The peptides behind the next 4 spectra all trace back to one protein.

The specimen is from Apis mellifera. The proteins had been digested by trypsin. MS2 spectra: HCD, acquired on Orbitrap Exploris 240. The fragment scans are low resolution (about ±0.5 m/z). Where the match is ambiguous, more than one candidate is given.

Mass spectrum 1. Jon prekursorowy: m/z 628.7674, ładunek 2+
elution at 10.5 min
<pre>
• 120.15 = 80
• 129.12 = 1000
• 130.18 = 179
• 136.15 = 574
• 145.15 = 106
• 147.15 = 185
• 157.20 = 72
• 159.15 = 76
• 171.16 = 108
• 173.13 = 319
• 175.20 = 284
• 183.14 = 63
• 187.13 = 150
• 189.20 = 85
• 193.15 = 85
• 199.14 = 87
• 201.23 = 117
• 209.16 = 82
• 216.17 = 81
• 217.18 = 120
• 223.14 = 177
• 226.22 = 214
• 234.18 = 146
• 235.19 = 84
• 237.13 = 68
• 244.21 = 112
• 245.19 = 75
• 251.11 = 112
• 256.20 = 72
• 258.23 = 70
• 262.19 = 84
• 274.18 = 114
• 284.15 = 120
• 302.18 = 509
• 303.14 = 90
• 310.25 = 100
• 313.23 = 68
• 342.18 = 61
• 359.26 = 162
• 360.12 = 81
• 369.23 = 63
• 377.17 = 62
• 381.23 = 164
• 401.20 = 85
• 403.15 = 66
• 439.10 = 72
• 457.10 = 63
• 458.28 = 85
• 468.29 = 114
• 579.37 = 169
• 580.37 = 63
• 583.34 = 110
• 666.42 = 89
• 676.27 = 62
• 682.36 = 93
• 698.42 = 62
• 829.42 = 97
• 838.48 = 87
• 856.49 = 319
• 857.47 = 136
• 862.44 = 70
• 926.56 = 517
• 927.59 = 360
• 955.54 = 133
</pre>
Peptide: DGEVGTDDSFSK
Confidence: near certain
Annotated peaks: y1 +K 147.15; y2 +S 234.18; y3 +F 381.23; y4 +S 468.29; y5 +D 583.34; y6 +D 698.42; y8 +GT 856.49; y9 +V 955.54; b2 +DG 173.13; b3 +E 302.18; b4 +V 401.20; b5 +G 458.28; y1-18 129.12; y2-18 216.17; y2-17 217.18; b3-18 284.15; a2 145.15; a3 274.18; immonium F 120.15; y8 isotope 857.47

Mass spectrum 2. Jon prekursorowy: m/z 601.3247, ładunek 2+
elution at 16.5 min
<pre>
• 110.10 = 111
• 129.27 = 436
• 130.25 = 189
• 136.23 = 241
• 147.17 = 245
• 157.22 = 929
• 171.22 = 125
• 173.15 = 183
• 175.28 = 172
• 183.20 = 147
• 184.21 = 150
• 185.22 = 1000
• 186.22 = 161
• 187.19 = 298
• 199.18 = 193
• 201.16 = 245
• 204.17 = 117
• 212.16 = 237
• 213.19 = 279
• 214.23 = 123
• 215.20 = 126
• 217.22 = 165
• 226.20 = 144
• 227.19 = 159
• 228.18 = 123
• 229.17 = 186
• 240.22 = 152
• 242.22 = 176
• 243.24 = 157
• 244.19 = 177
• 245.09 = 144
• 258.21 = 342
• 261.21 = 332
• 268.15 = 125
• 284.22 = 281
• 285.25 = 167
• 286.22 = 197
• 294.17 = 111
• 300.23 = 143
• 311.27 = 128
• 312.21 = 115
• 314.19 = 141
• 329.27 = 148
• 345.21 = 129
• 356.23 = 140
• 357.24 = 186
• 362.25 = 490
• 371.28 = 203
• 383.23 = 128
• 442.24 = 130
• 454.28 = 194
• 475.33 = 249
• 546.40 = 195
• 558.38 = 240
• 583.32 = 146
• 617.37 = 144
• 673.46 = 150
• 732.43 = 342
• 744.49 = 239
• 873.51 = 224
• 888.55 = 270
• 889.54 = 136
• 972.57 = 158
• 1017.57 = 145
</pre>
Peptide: LAEGVDAAITNK
Confidence: near certain
Annotated peaks: y1 +K 147.17; y2 +N 261.21; y3 +T 362.25; y4 +I 475.33; y5 +A 546.40; y6 +A 617.37; y7 +D 732.43; y9 +GV 888.55; y10 +E 1017.57; b2 +LA 185.22; b3 +E 314.19; b4 +G 371.28; y1-18 129.27; y2-17 244.19; y3-17 345.21; a2 157.22; a3 286.22; a5 442.24; y9 isotope 889.54

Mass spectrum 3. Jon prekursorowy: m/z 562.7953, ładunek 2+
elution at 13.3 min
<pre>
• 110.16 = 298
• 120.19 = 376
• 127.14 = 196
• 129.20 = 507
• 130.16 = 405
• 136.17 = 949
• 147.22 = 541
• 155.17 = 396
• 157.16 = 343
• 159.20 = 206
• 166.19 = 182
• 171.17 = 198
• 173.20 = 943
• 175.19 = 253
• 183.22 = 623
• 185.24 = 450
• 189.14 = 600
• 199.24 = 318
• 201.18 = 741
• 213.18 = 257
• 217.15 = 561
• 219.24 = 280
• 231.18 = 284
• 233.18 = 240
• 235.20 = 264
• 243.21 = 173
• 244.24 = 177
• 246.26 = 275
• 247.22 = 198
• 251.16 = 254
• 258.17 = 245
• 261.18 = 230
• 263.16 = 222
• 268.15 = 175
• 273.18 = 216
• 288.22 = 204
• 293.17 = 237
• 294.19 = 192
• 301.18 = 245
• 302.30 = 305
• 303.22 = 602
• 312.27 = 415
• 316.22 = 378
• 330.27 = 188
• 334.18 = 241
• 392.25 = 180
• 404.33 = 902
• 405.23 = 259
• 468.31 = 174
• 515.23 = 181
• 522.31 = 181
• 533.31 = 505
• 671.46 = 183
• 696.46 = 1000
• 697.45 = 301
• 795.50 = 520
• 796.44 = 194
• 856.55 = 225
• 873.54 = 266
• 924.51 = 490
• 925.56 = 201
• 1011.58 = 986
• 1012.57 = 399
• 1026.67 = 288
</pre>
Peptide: ISEVYETGVK
Confidence: near certain
Annotated peaks: y1 +K 147.22; y2 +V 246.26; y3 +G 303.22; y4 +T 404.33; y5 +E 533.31; y6 +Y 696.46; y7 +V 795.50; y8 +E 924.51; y9 +S 1011.58; b2 +IS 201.18; b3 +E 330.27; y1-18 129.20; b2-18 183.22; b3-18 312.27; a2 173.20; a3 302.30; immonium Y 136.17; y4 isotope 405.23; y6 isotope 697.45; y7 isotope 796.44; y8 isotope 925.56; y9 isotope 1012.57

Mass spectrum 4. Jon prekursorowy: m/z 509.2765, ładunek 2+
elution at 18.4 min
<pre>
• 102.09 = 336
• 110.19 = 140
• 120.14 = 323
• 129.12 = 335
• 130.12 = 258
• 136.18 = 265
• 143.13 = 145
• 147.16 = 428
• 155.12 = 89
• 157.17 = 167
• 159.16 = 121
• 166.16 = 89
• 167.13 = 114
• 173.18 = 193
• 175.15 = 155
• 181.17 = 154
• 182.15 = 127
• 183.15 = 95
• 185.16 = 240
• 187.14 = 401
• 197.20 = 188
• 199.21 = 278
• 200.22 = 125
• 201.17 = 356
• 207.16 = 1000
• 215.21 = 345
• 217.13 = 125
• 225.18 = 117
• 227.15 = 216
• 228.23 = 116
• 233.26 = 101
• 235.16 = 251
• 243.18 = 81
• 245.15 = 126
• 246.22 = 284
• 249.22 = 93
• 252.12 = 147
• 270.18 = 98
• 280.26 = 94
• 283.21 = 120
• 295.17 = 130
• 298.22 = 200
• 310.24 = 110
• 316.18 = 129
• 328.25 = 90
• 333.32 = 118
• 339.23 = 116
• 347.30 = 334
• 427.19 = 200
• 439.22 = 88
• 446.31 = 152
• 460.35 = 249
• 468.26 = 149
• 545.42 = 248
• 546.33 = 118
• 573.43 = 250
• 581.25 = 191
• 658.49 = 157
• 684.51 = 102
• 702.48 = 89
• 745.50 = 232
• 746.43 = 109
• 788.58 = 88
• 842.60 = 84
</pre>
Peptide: EDAEILTVK
Confidence: near certain
Annotated peaks: y1 +K 147.16; y2 +V 246.22; y3 +T 347.30; y4 +L 460.35; y5 +I 573.43; y6 +E 702.48; b2 +ED 245.15; b3 +A 316.18; y1-18 129.12; y6-18 684.51; b2-18 227.15; b3-18 298.22; b4-18 427.19; a1 102.09; a2 217.13

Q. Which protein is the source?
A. FACT complex subunit (551612, A0A7M7TFV9).

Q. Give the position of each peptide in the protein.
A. DGEVGTDDSFSK (24-35), EDAEILTVK (179-187), LAEGVDAAITNK (220-231), ISEVYETGVK (325-334).

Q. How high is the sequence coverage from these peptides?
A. In residues: 43 of 1134, or 4%.